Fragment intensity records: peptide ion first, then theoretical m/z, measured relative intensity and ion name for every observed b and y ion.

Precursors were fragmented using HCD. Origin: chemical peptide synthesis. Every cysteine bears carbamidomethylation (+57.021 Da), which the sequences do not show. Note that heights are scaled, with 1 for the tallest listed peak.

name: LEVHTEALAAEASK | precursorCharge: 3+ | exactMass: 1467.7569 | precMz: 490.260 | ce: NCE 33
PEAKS
* 147.113 : 0.16 [y_1]
* 234.145 : 0.38 [y_2]
* 243.134 : 0.14 [b_2]
* 253.134 : 0.02 [y_5++]
* 305.182 : 0.40 [y_3]
* 355.179 : 0.04 [b_6++]
* 390.698 : 0.03 [b_7++]
* 434.225 : 0.38 [y_4]
* 479.261 : 0.08 [b_4]
* 505.262 : 0.64 [y_5]
* 518.277 : 0.04 [b_10++]
* 564.288 : 0.23 [y_11++]
* 576.299 : 1.00 [y_6]
* 613.822 : 0.04 [y_12++]
* 678.344 : 0.11 [y_13++]
* 689.383 : 0.17 [y_7]
* 709.352 : 0.21 [b_6]
* 760.420 : 0.12 [y_8]
* 780.389 : 0.75 [b_7]
* 889.463 : 0.10 [y_9]
* 893.473 : 0.15 [b_8]
* 964.510 : 0.08 [b_9]
* 990.510 : 0.23 [y_10]

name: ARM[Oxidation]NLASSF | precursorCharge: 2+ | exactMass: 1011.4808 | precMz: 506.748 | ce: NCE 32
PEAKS
* 166.086 : 1.00 [y_1]
* 228.146 : 0.01 [b_2]
* 245.116 : 0.03 [b_4++]
* 253.118 : 0.62 [y_2]
* 301.658 : 0.11 [b_5++]
* 337.176 : 0.03 [b_6++]
* 340.150 : 0.06 [y_3]
* 380.692 : 0.03 [b_7++]
* 489.224 : 0.26 [b_4]
* 602.308 : 0.36 [b_5]
* 673.345 : 0.61 [b_6]
* 760.377 : 0.39 [b_7]
* 847.409 : 0.22 [b_8]

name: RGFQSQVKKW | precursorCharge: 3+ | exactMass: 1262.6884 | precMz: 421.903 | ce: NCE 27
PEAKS
* 205.097 : 0.30 [y_1]
* 214.130 : 0.08 [b_2]
* 245.132 : 0.26 [b_4++]
* 280.681 : 0.10 [y_4++]
* 288.648 : 0.16 [b_5++]
* 333.192 : 0.57 [y_2]
* 344.711 : 0.04 [y_5++]
* 352.677 : 0.03 [b_6++]
* 361.198 : 0.63 [b_3]
* 388.227 : 0.25 [y_6++]
* 402.212 : 0.05 [b_7++]
* 461.287 : 0.49 [y_3]
* 489.257 : 1.00 [b_4]
* 530.307 : 0.66 [b_9++]
* 554.301 : 0.04 [y_9++]
* 560.355 : 0.66 [y_4]
* 576.289 : 0.49 [b_5]
* 688.414 : 0.15 [y_5]
* 704.347 : 0.41 [b_6]
* 775.446 : 0.43 [y_6]
* 803.416 : 0.38 [b_7]
* 931.511 : 0.18 [b_8]

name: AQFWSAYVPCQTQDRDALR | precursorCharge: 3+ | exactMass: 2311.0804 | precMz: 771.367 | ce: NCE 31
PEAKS
* 175.119 : 0.10 [y_1]
* 200.103 : 0.60 [b_2]
* 347.171 : 0.25 [b_3]
* 359.240 : 0.15 [y_3]
* 474.267 : 0.02 [y_4]
* 533.251 : 0.02 [b_4]
* 630.368 : 0.08 [y_5]
* 680.325 : 0.42 [y_11++]
* 729.860 : 0.19 [y_12++]
* 811.391 : 0.34 [y_13++]
* 846.910 : 0.37 [y_14++]
* 890.426 : 1.00 [y_15++]
* 983.465 : 0.49 [y_16++]
* 1057.000 : 0.46 [y_17++]